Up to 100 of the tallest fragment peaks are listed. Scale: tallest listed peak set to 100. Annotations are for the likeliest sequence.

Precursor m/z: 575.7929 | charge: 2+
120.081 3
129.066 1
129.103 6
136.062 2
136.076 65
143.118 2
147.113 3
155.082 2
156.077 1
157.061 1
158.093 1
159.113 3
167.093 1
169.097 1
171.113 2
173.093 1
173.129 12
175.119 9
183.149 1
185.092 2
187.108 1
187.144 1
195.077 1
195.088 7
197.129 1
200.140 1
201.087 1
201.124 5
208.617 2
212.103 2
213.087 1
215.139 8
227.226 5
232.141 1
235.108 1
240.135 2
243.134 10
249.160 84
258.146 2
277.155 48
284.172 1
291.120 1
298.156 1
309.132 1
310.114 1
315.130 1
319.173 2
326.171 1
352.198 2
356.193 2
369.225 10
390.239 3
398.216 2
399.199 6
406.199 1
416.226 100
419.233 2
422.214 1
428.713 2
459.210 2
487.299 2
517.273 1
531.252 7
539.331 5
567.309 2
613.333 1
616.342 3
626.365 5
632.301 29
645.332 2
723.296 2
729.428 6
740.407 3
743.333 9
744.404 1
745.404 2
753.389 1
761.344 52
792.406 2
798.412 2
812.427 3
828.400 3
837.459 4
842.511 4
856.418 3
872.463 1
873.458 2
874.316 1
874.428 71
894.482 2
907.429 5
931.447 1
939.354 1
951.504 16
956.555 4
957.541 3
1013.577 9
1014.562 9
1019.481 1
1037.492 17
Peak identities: {"136.076": "immonium Y", "158.093": "y1-NH3+", "175.119": "y1+", "185.092": "int(PS)", "213.087": "int(DP)", "215.139": "int(IE-CO)", "232.141": "y2+", "243.134": "int(IE)", "249.160": "a2+", "277.155": "b2+", "319.173": "y3+", "390.239": "b3+", "398.216": "y4-H2O+", "399.199": "y4-NH3+", "406.199": "int(YIE)", "416.226": "y4+", "428.713": "y8-H2O++", "459.210": "int(IETD)", "531.252": "y5+", "632.301": "y6+", "743.333": "y7-H2O+", "761.344": "y7+", "856.418": "y8-H2O+", "874.428": "y8+", "1019.481": "y9-H2O+", "1037.492": "y9+"}
Match: IYIETDPSGR
Posterior probability: 99%
Molecular formula: C50H79N13O18 | Bonds covered: 9 of 9 | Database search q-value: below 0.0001 | Source protein: Macrophage-capping protein (scin, Q1LYK7) | Residues: 679-688 | Observed mass: 1149.571 Da | Residues the ladder does not order: none

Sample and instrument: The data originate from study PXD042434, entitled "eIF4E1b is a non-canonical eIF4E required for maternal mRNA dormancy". Organism(s): Danio rerio. Protein cleavage by trypsin. The data were collected using HCD fragmentation.